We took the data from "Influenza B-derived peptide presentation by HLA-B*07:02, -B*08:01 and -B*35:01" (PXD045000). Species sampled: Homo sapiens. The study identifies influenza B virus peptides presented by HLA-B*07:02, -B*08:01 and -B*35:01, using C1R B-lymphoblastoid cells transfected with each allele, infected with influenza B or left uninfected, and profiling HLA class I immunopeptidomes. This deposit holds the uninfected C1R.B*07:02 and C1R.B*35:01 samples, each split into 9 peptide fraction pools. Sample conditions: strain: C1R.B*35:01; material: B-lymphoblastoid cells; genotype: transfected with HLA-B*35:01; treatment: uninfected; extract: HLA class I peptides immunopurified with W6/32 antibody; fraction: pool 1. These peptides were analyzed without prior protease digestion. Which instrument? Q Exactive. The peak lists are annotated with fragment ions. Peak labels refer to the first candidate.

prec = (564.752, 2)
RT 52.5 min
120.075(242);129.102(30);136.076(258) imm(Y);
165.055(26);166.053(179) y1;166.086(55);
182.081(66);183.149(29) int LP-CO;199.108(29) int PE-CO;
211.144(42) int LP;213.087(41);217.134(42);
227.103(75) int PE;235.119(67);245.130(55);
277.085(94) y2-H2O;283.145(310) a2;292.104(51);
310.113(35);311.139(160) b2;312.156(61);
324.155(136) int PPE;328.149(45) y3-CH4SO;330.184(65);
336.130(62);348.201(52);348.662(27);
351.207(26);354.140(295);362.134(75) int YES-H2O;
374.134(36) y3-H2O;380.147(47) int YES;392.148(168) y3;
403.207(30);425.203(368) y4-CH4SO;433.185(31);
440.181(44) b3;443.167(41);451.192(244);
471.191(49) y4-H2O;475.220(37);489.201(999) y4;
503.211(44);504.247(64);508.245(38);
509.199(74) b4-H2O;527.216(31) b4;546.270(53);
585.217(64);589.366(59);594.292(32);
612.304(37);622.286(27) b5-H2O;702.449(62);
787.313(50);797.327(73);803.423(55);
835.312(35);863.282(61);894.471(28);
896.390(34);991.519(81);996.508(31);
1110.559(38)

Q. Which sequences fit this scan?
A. FYESLPPEM[Oxidation] [99%]

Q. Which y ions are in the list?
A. y1, y3 and y4.

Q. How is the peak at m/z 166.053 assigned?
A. That peak, m/z 166.053, is y1: the last residue (M), charge 1+.

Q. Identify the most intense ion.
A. m/z 489.201, ion y4, the last 4 residues (PPEM), charge 1+.

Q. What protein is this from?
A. Inositol hexakisphosphate kinase 1 (IP6K1, Q92551), residues 58 to 66.